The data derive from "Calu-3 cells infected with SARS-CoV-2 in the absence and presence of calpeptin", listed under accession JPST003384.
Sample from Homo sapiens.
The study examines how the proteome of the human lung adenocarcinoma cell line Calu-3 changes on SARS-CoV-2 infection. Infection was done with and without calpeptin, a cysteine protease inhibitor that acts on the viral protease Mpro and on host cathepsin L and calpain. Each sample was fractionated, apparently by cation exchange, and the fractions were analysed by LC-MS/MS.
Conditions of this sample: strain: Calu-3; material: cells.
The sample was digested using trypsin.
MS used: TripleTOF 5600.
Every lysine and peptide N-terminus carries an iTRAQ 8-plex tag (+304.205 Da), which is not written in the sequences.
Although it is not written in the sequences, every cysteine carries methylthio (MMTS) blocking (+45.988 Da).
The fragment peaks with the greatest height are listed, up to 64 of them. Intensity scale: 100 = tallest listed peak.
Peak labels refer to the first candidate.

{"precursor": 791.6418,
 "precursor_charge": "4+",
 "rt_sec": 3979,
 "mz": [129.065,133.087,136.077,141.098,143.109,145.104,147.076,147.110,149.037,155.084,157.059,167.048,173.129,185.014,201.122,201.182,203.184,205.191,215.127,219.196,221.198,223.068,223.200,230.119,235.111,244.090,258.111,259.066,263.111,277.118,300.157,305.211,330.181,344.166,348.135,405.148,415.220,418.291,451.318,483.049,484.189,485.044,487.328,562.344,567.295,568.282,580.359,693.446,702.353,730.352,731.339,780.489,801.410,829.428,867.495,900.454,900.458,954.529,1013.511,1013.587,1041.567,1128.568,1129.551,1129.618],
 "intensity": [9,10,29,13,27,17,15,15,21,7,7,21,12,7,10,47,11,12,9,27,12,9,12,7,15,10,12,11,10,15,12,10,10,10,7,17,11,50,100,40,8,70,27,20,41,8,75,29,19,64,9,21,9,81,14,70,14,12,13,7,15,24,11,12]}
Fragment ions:
  451.318 y1 +K
  580.359 y2 +E
  693.446 y3 +L
  780.489 y4 +S
  867.495 y5 +S
  954.529 y6 +S
  1041.567 y7 +S
  418.291 b1 +L
  567.295 b2 +C
  730.352 b3 +Y
  829.428 b4 +V
  900.458 b5 +A
  1128.568 b7 +LD
  562.344 y2-H2O
  702.353 a3
  173.129 int SL-CO
  201.122 int SL
  277.118 int FE
  136.077 immonium Y
  305.211 cleaved tag
Proposed peptide: LCYVALDFEQEM[+15.9949]ATAASSSSLEK
Confidence: confident, 99%
Modified residues: oxidation on M12
Molecular formula: C122[13C]14H219N31[15N]2O46S3
Calculated mass: 3162.5384 Da
Intensity explained: 48%
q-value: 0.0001
Precursor neutral mass: 3162.538 Da